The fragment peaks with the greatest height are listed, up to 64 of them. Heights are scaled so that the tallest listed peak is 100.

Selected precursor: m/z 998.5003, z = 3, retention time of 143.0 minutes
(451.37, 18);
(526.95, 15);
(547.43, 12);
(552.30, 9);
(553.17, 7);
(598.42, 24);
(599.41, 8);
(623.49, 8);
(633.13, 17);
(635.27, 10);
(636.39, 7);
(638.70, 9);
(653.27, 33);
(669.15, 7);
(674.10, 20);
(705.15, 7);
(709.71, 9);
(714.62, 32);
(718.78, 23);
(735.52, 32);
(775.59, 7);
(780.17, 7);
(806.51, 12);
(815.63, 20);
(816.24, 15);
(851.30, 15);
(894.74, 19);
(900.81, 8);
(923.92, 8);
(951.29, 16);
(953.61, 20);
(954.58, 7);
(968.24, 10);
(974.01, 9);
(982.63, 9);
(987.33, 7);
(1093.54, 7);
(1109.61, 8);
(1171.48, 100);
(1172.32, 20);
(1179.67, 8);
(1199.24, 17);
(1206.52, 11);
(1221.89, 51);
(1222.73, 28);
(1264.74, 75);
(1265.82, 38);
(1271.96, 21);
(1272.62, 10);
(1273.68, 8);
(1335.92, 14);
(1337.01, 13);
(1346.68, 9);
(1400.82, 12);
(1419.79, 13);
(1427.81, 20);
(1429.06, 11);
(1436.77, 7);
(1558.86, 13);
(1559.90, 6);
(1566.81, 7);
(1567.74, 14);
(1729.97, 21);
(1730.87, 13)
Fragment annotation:
451.37	y1
598.42	y2
735.52	y3
806.51	y4
953.61	y5
526.95	y6^2
1264.74	y8
633.13	y8^2
1427.81	y9
714.62	y9^2
1558.86	y10
780.17	y10^2
815.63	y11^2
851.30	y12^2
894.74	y13^2
951.29	y14^2
1171.48	y18^2
1221.89	y19^2
1335.92	y21^2
1429.06	y23^2
552.30	b5
653.27	b6
1093.54	b10
547.43	b10^2
1206.52	b11
718.78	b14^2
1566.81	b15
1419.79	y23-18^2
635.27	b6-18
1346.68	b13-18
674.10	b13-18^2
599.41	y2 M+1
954.58	y5 M+1
1265.82	y8 M+1
1559.90	y10 M+1
Candidates, best first:
1) HGEEVTPEDVLSAAMYPDVFAHFK[TMTpro] [99%]
Modifications: a TMTpro tag on K24; Elemental formula: C130[13C]7H202N30[15N]2O41S; Calculated monoisotopic mass: 2992.4601 Da; Precursor mass error: +6.3 ppm; Intensity explained: 70%; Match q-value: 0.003; Protein's organism: Homo sapiens

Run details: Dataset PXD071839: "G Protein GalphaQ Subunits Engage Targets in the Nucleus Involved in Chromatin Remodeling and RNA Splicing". organism=Homo sapiens. Experimental condition: strain: HEK293A; material: cells; extract: streptavidin pulldown of biotinylated proteins; multiplexed conditions: Galphaq(Q209L)-TurboID, Galphaq(wild type)-TurboID, TurboID-CaaX control. Enzymatic digestion was performed using trypsin. Peptides were fragmented with CID and the spectra were recorded on Orbitrap Fusion. Fragments were measured at unit resolution, so match them within 0.5 m/z.